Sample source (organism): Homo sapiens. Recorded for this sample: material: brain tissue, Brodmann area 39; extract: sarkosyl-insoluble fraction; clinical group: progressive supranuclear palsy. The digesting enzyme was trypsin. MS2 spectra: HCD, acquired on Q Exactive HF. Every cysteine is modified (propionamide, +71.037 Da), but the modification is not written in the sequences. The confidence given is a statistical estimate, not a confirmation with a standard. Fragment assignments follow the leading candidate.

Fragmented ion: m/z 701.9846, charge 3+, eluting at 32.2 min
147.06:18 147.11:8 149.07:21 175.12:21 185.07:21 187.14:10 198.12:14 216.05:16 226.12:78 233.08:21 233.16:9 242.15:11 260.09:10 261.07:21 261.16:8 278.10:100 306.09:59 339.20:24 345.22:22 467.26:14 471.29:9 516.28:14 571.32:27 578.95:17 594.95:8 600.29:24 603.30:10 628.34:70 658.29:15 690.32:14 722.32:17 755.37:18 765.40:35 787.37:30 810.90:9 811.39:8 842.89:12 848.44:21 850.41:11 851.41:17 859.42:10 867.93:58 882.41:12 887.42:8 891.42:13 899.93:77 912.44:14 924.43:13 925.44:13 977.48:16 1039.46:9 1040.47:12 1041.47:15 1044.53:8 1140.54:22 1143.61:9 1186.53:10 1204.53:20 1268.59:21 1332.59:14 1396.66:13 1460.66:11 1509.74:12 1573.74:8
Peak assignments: [(175.12, "y1+ +R"), (345.22, "y3+ +GL"), (571.32, "y5+ +PE"), (628.34, "y6+ +G"), (765.40, "y7+ +H"), (912.44, "y8+ +M[+15.9949]"), (1041.47, "y9+ +E"), (1204.53, "y10+ +Y"), (1332.59, "y11+ +Q"), (1460.66, "y12+ +Q"), (1573.74, "y13+ +L"), (787.37, "y13++"), (851.41, "y14++ +Q"), (899.93, "y15++ +P"), (600.29, "y15+++"), (306.09, "b2+ +MC"), (848.44, "y8-CH4SO+"), (977.48, "y9-CH4SO+"), (1140.54, "y10-CH4SO+"), (1186.53, "y10-H2O+"), (1268.59, "y11-CH4SO+"), (658.29, "y11-NH3++"), (1396.66, "y12-CH4SO+"), (722.32, "y12-NH3++"), (1509.74, "y13-CH4SO+"), (755.37, "y13-CH4SO++"), (842.89, "y14-NH3++"), (867.93, "y15-CH4SO++"), (891.42, "y15-NH3++"), (882.41, "b7-H2O+"), (278.10, "a2+"), (198.12, "internal PQ-CO"), (226.12, "internal PQ"), (242.15, "internal QL"), (339.20, "internal PQL"), (467.26, "internal PQLQ")]
Potential peptides:
1. MCPQLQQYEM[+15.9949]HGPEGLR (0.99)
Monoisotopic mass: 2102.9336 Da
Precursor error: -0.8 ppm
Intensity explained: 74%
Bond coverage: 13 of 16
Protein: Alpha-2-macroglobulin (A2M, P01023)
Location: 688-704
Observed mass: 2102.932 Da
Order not fixed by the main ion series: M1-C2, P13-E14, G15-L16
Probably mixed in: LTFDSSFSPNTGK/2 at m/z 700.84, with y1+ 147.11, y5+ 516.28, y6+ 603.30, y9+ 924.43, y10+ 1039.46